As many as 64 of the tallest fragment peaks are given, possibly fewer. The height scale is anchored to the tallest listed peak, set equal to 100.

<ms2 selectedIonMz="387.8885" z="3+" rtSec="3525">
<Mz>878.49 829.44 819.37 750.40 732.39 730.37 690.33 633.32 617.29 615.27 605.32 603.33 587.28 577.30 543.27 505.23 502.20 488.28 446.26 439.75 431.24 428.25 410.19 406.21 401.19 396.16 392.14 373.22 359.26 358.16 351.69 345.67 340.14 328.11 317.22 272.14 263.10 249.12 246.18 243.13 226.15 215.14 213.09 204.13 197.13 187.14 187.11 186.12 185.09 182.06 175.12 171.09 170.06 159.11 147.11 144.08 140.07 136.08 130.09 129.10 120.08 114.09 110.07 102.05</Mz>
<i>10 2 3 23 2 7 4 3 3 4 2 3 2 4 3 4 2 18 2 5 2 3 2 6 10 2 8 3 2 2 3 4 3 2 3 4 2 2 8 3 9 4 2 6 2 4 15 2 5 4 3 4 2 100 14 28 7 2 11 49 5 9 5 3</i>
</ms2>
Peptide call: SVPKFDEIVK, secure
PTMs: none
Formula: C54H88N12O16
Precursor mass error: -0.4 ppm
Share of listed intensity explained: 67%
Bonds covered: 7 of 9
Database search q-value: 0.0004
Measured neutral mass: 1160.644 Da
Order not fixed by the main ion series: S1-V2, D6-E7
Fragment matches: 102.05 (E immonium) | 120.08 (F immonium) | 129.10 (y1-H2O) | 130.09 (y1-NH3) | 147.11 (y1) | 159.11 (a2) | 187.11 (b2) | 197.13 (int VP) | 215.14 (int EI-CO) | 226.15 (int PK) | 243.13 (int EI) | 246.18 (y2) | 263.10 (int FD) | 358.16 (int DEI) | 359.26 (y3) | 373.22 (int PKF) | 392.14 (int FDE) | 431.24 (y7-NH3²⁺) | 439.75 (y7²⁺) | 488.28 (y8²⁺) | 505.23 (int FDEI) | 603.33 (y5) | 617.29 (int PKFDE) | 730.37 (int PKFDEI) | 732.39 (y6-H2O) | 750.40 (y6) | 878.49 (y7)

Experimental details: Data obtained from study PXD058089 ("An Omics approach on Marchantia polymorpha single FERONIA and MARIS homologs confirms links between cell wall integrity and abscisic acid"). Origin (species): Marchantia polymorpha. The sample: run type: fraction series; material: thallus with rhizoids; pooled conditions: Tak-1, Tak-2, Mpfer-1, Mpmri-1; extract: strong cation exchange fractionation; fraction: SCX fraction 8. The enzyme used for digestion was trypsin. Peptides were fragmented with HCD and the spectra were recorded on Q Exactive Plus.